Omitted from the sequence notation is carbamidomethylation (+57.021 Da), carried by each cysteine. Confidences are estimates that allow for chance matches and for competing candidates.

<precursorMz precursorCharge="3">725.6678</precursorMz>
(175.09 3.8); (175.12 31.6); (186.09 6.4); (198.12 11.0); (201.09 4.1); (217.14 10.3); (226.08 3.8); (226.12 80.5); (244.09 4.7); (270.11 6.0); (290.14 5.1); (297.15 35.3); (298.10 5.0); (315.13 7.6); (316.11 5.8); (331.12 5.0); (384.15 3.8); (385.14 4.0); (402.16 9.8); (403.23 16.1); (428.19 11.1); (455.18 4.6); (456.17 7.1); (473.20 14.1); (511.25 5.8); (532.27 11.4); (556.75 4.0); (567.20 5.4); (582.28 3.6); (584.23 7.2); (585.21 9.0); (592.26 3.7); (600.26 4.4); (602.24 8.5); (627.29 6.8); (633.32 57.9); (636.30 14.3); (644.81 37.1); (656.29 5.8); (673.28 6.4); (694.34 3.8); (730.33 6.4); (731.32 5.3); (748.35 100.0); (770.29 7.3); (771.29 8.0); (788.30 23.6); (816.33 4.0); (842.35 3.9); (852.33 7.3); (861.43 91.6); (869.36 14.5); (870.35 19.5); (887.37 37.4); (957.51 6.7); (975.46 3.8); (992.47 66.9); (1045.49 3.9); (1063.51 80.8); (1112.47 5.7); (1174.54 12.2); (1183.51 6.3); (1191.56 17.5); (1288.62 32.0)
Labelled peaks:
175.12	y1
290.14	y2
403.23	y3
532.27	y4
633.32	y5
748.35	y6
861.43	y7
992.47	y8
1063.51	y9
1191.56	y10
1288.62	y11
644.81	y11 2+
694.34	y12 2+
402.16	b4
473.20	b5
602.24	b6
673.28	b7
788.30	b8
887.37	b9
1183.51	b12
730.33	y6-H2O
731.32	y6-NH3
1045.49	y9-H2O
1174.54	y10-NH3
636.30	y11-NH3 2+
270.11	b3-H2O
384.15	b4-H2O
385.14	b4-NH3
455.18	b5-H2O
456.17	b5-NH3
584.23	b6-H2O
585.21	b6-NH3
770.29	b8-H2O
771.29	b8-NH3
869.36	b9-H2O
870.35	b9-NH3
186.09	int(NA)
198.12	int(PQ-CO)
201.09	int(AE)
226.08	int(EN-H2O)
226.12	int(PQ)
244.09	int(EN)
297.15	int(PQA)
298.10	int(EAD-H2O)
315.13	int(ENA)
316.11	int(EAD)
331.12	int(SEN)
428.19	int(PQAM)
Peptide matches:
#1 ASENAEADVPQAMIDTELDR [confident, 99%]
Formula: C88H143N25O37S
Theoretical neutral mass: 2173.9797 Da
Intensity explained: 92%
Cleavages seen: 16 of 19
Observed mass: 2173.982 Da
Order not shown by the fragments: A1-N4

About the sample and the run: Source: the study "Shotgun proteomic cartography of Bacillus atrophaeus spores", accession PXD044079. This one is from Bacillus atrophaeus ATCC 9372. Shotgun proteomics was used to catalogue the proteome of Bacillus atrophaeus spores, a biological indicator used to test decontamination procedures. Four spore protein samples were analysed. Experimental condition: strain: ATCC 9372; material: spores; extract: SDS-PAGE single band, trypsin digest. The sample was digested using trypsin. The peptides were measured on Q Exactive HF.